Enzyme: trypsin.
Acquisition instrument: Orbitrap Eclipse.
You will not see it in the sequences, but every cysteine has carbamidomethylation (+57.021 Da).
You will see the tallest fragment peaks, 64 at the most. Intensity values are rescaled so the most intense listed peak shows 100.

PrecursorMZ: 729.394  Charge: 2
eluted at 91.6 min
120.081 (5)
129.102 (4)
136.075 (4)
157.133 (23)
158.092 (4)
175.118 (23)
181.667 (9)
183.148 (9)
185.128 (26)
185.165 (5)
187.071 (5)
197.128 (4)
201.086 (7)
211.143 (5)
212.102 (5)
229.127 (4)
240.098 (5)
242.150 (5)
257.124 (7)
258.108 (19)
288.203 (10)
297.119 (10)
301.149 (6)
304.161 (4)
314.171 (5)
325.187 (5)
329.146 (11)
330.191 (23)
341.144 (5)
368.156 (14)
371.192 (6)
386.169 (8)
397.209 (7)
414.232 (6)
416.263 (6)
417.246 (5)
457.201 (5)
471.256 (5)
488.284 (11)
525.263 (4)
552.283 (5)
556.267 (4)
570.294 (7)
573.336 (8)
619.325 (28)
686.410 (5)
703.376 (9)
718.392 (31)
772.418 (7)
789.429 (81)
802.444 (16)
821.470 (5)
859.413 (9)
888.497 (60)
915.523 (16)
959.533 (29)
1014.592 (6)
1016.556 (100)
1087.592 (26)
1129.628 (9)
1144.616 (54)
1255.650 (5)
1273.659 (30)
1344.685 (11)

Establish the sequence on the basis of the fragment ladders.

The precursor at m/z 729.394, charge 2+, has a neutral mass of 1456.773 Da.

y ions: C-terminus first, starting mass water plus a proton (19.018):
y1 175.118: +156.100 = R
y2 304.161: +129.043 = E
y3 417.246: +113.085 = L/I
y4 488.284: +71.038 = A
y5 619.325: +131.041 = M
y6 718.392: +99.067 = V
y7 789.429: +71.037 = A
y8 888.497: +99.068 = V
y9 959.533: +71.036 = A
y10 1016.556: +57.023 = G
y11 1087.592: +71.036 = A
y12 1144.616: +57.024 = G
y13 1273.659: +129.043 = E
y14 1344.685: +71.026 = A
From: last y ion; to: whole peptide (MH+); difference: 113.10 = L/I

b ions: N-terminus first, starting mass one proton (1.007):
b2 185.128: +184.121 = a gap that may be A + L/I (this step gives no order)
b3 314.171: +129.043 = E
b4 371.192: +57.021 = G
b ion 570.294: +199.102 = a gap that may be A + Q (this step gives no order)

The matching peptide is IAEGAGAVAVMALER; 1456.771 Da is its calculated mass. These steps cannot tell L from I.

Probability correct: 99%
Labelled peaks: y1 (175.118), y2 (304.161), y3 (417.246), y4 (488.284), y5 (619.325), y6 (718.392), y7 (789.429), y8 (888.497), y9 (959.533), y10 (1016.556), y11 (1087.592), y12 (1144.616), y13 (1273.659), y14 (1344.685), b2 (185.128), b3 (314.171), b4 (371.192), b7 (570.294), y1-NH3 (158.092), y4-NH3 (471.256), y13-H2O (1255.650), b7-H2O (552.283), a2 (157.133), EG internal (187.071), AE internal (201.086), AEG-H2O internal (240.098), AVA internal (242.150), GAGA internal (257.124), AEG internal (258.108), AEGA internal (329.146)